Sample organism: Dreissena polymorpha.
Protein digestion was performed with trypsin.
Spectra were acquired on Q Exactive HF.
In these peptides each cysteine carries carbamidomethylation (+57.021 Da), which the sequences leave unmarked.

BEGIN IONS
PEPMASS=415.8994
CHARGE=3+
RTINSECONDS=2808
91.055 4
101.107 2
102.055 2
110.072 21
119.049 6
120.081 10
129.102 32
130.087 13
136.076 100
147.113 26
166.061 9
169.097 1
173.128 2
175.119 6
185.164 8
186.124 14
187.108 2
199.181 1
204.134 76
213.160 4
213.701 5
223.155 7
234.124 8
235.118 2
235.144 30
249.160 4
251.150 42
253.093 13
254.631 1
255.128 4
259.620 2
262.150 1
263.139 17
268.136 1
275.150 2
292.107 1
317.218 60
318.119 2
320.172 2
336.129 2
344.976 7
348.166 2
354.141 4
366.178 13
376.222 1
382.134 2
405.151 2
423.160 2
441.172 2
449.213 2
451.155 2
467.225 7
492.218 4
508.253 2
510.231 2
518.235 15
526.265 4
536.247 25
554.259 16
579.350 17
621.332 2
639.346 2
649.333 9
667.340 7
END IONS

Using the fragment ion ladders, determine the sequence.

The precursor sits at m/z 415.8994 with charge 3+, so the neutral mass is 1244.676 Da.

y-ion series, C-terminus onward, starting at 19.018 (water plus a proton):
y1 147.113: +128.095 = K
y2 204.134: +57.021 = G
y3 317.218: +113.084 = L/I
y5 579.350: +262.132 = possibly V + Y (order not shown)
Subtract the last y ion from the whole peptide (MH+): 666.33 = an unresolved gap

b series (read from the N-terminus; start 1.007, a proton):
b2 251.150: +250.143 = possibly H + L/I (order not shown)
b3 366.178: +115.028 = D
b4 467.225: +101.047 = T
b5 554.259: +87.034 = S
b6 667.340: +113.081 = L/I

Partial sequence: [gap 250.143]DTSL[gap 262.132]LGK. Mass does not tell L from I, so L stands for either.

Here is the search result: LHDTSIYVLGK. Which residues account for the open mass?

Gap 250.143 -> LH (250.143)
Gap 262.132 -> YV (262.132)
Peptide mass: 1244.676 Da (calculated).

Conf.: 99%
Annotated peaks: K immonium 101.11, H immonium 110.07, y1-H2O 129.10, y1-NH3 130.09, Y immonium 136.08, y1 147.11, internal VL-CO 185.16, y2-H2O 186.12, y2-NH3 187.11, y2 204.13, internal VL 213.16, a2 223.16, internal YV-CO 235.14, b2 251.15, internal HD 253.09, internal YV 263.14, y3 317.22, internal HDT-H2O 336.13, b3-H2O 348.17, internal HDT 354.14, b3 366.18, internal IYV 376.22, internal HDTS 441.17, b4-H2O 449.21, b4 467.23, a5 526.27, b5-H2O 536.25, b5 554.26, y5 579.35, a6 639.35, b6-H2O 649.33, b6 667.34